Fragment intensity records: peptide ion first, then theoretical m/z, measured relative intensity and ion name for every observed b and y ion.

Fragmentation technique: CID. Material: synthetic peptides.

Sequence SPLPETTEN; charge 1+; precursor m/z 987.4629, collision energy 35
* {464.199, 10} = y4
* {524.271, 60} = b5
* {625.319, 70} = b6
* {690.294, 999} = y6
* {726.367, 70} = b7
* {803.378, 180} = y7
* {855.409, 270} = b8
* {900.431, 20} = y8

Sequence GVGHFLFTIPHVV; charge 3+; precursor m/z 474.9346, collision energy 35
* {217.155, 10} = y2
* {226.137, 20} = y4++
* {282.679, 30} = y5++
* {306.169, 20} = b6++
* {333.203, 60} = y6++
* {379.703, 130} = b7++
* {406.737, 70} = y7++
* {430.227, 240} = b8++
* {451.266, 999} = y4
* {463.279, 40} = y8++
* {486.769, 110} = b9++
* {564.350, 90} = y5
* {611.330, 40} = b6
* {633.853, 160} = y11++
* {653.359, 60} = b12++
* {665.398, 170} = y6
* {758.398, 80} = b7
* {812.466, 20} = y7
* {859.446, 100} = b8

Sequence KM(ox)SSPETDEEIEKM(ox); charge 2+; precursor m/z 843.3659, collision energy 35
* {276.138, 40} = b2
* {294.148, 150} = y2
* {363.170, 10} = b3
* {423.191, 110} = y3
* {450.202, 100} = b4
* {536.275, 110} = y4
* {547.254, 10} = b5
* {575.732, 30} = b10++
* {618.769, 70} = y10++
* {632.274, 30} = b11++
* {662.285, 50} = y11++
* {665.317, 110} = y5
* {676.297, 110} = b6
* {696.795, 60} = b12++
* {705.801, 20} = y12++
* {760.843, 160} = b13++
* {777.345, 100} = b7
* {779.318, 999} = y13++
* {794.360, 390} = y6
* {892.372, 360} = b8
* {909.387, 80} = y7
* {1010.435, 170} = y8
* {1021.414, 120} = b9
* {1139.477, 20} = y9
* {1150.457, 180} = b10
* {1236.530, 450} = y10
* {1263.541, 420} = b11
* {1323.562, 100} = y11
* {1392.583, 559} = b12
* {1410.594, 200} = y12
* {1520.678, 90} = b13
* {1557.630, 80} = y13

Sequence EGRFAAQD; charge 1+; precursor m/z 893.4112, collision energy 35
* {333.140, 20} = y3
* {343.172, 90} = b3
* {490.241, 70} = b4
* {551.246, 30} = y5
* {561.278, 30} = b5
* {632.315, 130} = b6
* {707.347, 100} = y6
* {760.374, 999} = b7
* {764.369, 919} = y7

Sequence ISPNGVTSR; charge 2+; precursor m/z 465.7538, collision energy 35
* {201.123, 70} = b2
* {363.199, 20} = y3
* {365.696, 999} = y7++
* {409.212, 50} = y8++
* {519.289, 20} = y5
* {568.309, 10} = b6
* {730.384, 220} = y7
* {817.416, 10} = y8

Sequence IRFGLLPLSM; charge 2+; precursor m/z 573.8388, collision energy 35
* {237.090, 150} = y2
* {270.192, 40} = b2
* {399.255, 40} = b7++
* {447.227, 849} = y4
* {455.797, 50} = b8++
* {499.313, 460} = b9++
* {560.311, 130} = y5
* {587.366, 130} = b5
* {700.450, 999} = b6
* {797.503, 10} = b7
* {877.485, 70} = y8
* {910.587, 320} = b8
* {997.619, 90} = b9